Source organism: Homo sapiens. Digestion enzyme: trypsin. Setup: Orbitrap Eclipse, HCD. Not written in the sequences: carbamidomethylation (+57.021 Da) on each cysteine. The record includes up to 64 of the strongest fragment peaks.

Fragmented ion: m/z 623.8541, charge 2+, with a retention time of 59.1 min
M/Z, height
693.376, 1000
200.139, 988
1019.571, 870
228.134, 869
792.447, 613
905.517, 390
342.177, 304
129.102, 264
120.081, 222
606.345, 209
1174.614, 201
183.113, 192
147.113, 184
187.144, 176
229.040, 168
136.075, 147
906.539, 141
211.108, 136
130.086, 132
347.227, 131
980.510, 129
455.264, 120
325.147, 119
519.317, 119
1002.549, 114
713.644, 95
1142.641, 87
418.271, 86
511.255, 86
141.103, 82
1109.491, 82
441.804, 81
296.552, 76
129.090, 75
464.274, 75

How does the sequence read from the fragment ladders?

Precursor at m/z 623.8541 and 2+, hence neutral mass 1245.694 Da.

With water plus a proton (19.018) as the starting point, the y ladder from the C-terminus reads:
y1 147.113: +128.095 = K
y3 347.227: +200.114 = maybe L/I + S, or T + V; order not shown
y4 418.271: +71.044 = A
y5 519.317: +101.046 = T
y6 606.345: +87.028 = S
y7 693.376: +87.031 = S
y8 792.447: +99.071 = V
y10 1019.571: +227.124 = maybe A + R, or L/I + N, or Q + V; order not shown
Delta (MH+ - last y): 227.13 = maybe A + R, or L/I + N, or Q + V; order not shown

The b-ion series, read from the N-terminus, with a start of 1.007 (one proton):
b2 228.134: +227.127 = maybe A + R, or L/I + N, or Q + V; order not shown
b3 342.177: +114.043 = N
b4 455.264: +113.087 = L/I

Putting the steps together: {227.127}NLVSSTA{200.114}K. This is not a full sequence. Any L could be I.

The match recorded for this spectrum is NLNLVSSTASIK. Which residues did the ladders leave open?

227.127 = NL (calculated 227.127)
200.114 = SI (calculated 200.116)
Peptide mass: 1245.693 Da (calculated).

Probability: 0.99
Fragment matches:
m/z 129.102: y1-18
m/z 130.086: y1-17
m/z 147.113: y1
m/z 200.139: a2
m/z 211.108: b2-17
m/z 228.134: b2
m/z 325.147: b3-17
m/z 342.177: b3
m/z 347.227: y3
m/z 418.271: y4
m/z 455.264: b4
m/z 519.317: y5
m/z 606.345: y6
m/z 693.376: y7
m/z 792.447: y8
m/z 1002.549: y10-17
m/z 1019.571: y10